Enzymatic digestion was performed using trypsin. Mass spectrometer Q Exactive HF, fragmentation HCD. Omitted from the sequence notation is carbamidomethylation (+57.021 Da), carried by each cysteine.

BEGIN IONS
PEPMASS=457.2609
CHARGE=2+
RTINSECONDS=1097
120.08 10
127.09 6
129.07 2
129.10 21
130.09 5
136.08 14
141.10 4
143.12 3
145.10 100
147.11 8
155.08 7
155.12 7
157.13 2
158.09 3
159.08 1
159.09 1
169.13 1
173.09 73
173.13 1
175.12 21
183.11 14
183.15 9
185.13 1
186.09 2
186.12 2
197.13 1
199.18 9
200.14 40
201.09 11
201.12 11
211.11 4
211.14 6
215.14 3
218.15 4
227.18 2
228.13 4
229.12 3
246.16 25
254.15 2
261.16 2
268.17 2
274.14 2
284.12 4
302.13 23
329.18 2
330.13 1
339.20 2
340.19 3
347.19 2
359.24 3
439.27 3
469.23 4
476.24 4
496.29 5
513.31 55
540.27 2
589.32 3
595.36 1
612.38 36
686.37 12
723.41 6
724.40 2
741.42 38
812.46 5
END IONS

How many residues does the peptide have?
It contains 9 residues.

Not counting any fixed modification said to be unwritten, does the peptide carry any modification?
No, nothing to report.

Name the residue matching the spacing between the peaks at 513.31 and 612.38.
Difference 99.07, in line with valine (V) (residue mass 99.07).

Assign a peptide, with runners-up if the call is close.
TAEVGPLAR (99%)

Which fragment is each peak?
ion	m/z
y1	175.12
y2	246.16
y3	359.24
y5	513.31
y6	612.38
y7	741.42
y8	812.46
b2	173.09
b3	302.13
y1-NH3	158.09
y4-NH3	439.27
y5-NH3	496.29
y6-NH3	595.36
y7-H2O	723.41
y7-NH3	724.40
b2-H2O	155.08
b3-H2O	284.12
a2	145.10
a3	274.14
internal LA-CO	157.13
internal PL-CO	183.15
internal LA	185.13
internal AE	201.09
internal PL	211.14
internal VGP	254.15
internal GPL	268.17
internal GPLA	339.20

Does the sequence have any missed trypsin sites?
Missed cleavages: none.